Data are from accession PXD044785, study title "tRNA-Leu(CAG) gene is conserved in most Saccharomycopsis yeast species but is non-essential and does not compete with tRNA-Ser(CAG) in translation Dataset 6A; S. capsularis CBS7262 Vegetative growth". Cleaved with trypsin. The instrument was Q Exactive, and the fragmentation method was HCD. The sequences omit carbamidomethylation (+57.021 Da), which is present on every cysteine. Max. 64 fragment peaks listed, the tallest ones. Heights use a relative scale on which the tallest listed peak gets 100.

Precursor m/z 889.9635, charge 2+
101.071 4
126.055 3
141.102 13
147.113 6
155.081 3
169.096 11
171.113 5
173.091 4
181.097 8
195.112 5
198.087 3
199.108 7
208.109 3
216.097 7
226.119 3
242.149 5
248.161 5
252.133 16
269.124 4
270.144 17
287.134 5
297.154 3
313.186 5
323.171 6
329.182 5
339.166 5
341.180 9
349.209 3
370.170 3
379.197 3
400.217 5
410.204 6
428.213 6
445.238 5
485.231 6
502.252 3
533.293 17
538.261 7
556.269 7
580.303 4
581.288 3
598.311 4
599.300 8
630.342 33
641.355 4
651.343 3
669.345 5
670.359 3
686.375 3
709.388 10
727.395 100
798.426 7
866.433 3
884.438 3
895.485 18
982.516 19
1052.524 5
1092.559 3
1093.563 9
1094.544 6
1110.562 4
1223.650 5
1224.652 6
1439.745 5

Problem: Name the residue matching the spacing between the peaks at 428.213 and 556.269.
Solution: The residue mass of glutamine (Q) is 128.059, which matches the gap of 128.056.

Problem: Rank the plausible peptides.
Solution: {"APTASQLQSPAPPPSTTK": 0.99}

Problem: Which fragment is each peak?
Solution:
101.071	immonium Q
141.102	a2
147.113	y1
155.081	TA-H2O internal
169.096	b2
171.113	PT-CO internal
173.091	TA internal
181.097	PT-H2O internal
195.112	PP internal
198.087	SQ-H2O internal
199.108	PT internal
216.097	SQ internal
242.149	a3
248.161	y2
252.133	b3-H2O
269.124	ASQ-H2O internal
270.144	b3
287.134	ASQ internal
313.186	a4
323.171	b4-H2O
329.182	SQL internal
341.180	b4
349.209	y3
379.197	PPPS internal
400.217	a5
410.204	b5-H2O
428.213	b5
485.231	PTASQ internal
533.293	y5
538.261	b6-H2O
556.269	b6
581.288	PPPSTT internal
630.342	y6
641.355	a7
651.343	b7-H2O
669.345	b7
709.388	y7-H2O
727.395	y7
798.426	y8
866.433	b9-H2O
884.438	b9
895.485	y9
982.516	y10
1052.524	b11
1092.559	y11-H2O
1093.563	y11-NH3
1110.562	y11
1223.650	y12
1224.652	y12 M+1

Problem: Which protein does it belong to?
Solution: Lipid-binding protein (DASC09_013650, A0AAV5QI27, Saccharomycopsis crataegensis), residues 12 to 29.

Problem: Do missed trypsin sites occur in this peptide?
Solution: No missed cleavages.